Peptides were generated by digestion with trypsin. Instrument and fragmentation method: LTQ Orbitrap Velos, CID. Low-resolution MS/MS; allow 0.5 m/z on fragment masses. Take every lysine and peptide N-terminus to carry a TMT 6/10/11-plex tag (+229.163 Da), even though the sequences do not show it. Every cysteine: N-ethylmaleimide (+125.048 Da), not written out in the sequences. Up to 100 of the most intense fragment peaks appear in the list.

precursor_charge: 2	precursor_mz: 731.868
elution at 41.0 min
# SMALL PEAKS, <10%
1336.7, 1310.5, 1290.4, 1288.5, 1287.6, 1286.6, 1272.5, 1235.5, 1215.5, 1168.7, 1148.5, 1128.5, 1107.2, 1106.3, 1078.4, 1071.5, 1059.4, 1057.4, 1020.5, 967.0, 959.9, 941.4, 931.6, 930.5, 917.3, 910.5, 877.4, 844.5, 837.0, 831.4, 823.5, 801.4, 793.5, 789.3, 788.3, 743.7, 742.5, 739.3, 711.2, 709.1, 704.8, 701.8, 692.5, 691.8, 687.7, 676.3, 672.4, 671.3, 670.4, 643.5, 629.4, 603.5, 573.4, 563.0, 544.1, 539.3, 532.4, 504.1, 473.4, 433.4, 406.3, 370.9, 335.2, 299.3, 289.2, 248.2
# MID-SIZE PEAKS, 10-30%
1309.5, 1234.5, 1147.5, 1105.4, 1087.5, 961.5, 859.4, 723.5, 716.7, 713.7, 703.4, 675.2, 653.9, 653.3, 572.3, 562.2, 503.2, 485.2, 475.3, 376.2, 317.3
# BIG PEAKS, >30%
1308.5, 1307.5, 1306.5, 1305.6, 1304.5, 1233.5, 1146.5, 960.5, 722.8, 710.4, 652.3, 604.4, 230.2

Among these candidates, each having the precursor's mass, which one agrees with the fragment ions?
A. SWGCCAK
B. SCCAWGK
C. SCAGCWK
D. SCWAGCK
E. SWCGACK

Answer: E

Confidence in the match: fairly confident
Peak annotations: 289.2 (a_1) | 317.3 (b_1) | 376.2 (y_1) | 475.3 (a_2) | 485.2 (b_2-H2O) | 503.2 (b_2) | 504.1 (b_2 isotope) | 604.4 (y_2) | 675.2 (y_3) | 676.3 (y_3 isotope) | 703.4 (a_3) | 722.8 (precursor-H2O++) | 788.3 (b_4) | 789.3 (b_4 isotope) | 831.4 (a_5) | 859.4 (b_5) | 960.5 (y_5) | 961.5 (y_5 isotope) | 1059.4 (a_6) | 1087.5 (b_6) | 1146.5 (y_6) | 1147.5 (y_6 isotope)